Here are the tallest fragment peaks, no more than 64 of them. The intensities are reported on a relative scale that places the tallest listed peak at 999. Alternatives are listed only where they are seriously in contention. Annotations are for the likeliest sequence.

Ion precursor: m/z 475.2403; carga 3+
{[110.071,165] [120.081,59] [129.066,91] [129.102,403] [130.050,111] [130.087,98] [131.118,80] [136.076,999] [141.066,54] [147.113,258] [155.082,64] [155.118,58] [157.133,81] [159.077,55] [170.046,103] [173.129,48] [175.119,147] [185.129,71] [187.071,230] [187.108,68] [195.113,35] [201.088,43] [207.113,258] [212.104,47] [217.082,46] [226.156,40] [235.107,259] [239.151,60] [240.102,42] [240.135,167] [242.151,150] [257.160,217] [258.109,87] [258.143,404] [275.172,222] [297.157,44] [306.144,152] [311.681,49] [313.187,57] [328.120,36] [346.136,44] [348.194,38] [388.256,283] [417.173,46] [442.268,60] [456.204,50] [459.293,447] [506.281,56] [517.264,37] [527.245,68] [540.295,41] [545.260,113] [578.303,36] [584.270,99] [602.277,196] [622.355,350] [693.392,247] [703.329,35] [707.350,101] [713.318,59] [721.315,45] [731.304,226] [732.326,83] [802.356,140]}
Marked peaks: 147.113: y1; 275.172: y2; 388.256: y3; 459.293: y4; 622.355: y5; 311.681: y5++; 693.392: y6; 258.143: b2; 545.260: b5; 602.277: b6; 802.356: b8; 129.102: y1-H2O; 130.087: y1-NH3; 257.160: y2-H2O; 442.268: y4-NH3; 240.135: b2-H2O; 456.204: b4-H2O; 527.245: b5-H2O; 584.270: b6-H2O; 517.264: a5; 129.066: internal AG; 157.133: internal AL-CO; 159.077: internal GE-CO; 185.129: internal AL; 187.071: internal GE; 201.088: internal EA; 207.113: internal AY-CO; 217.082: internal ES; 235.107: internal AY; 242.151: internal LQ; 258.109: internal EAG; 306.144: internal AYA; 313.187: internal ALQ; 348.194: internal YAL; 136.076: Imm-Y
Putative peptide: KESEAGEAYALQK [firm, 99%]
Molecular formula: C61H98N16O23
Calculated mass: 1422.6991 Da
Backbone bonds with an ion: 9 of 12
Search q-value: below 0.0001
Measured neutral mass: 1422.699 Da
Residues whose order the peaks leave open: K1-E2, S3-A5

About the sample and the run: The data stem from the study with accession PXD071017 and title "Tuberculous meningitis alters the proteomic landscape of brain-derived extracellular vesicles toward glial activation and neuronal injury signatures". Sampled organism(s): Oryctolagus cuniculus. Sample conditions: material: brain-derived extracellular vesicles. The protease here was trypsin. The instrument was Orbitrap Exploris 240.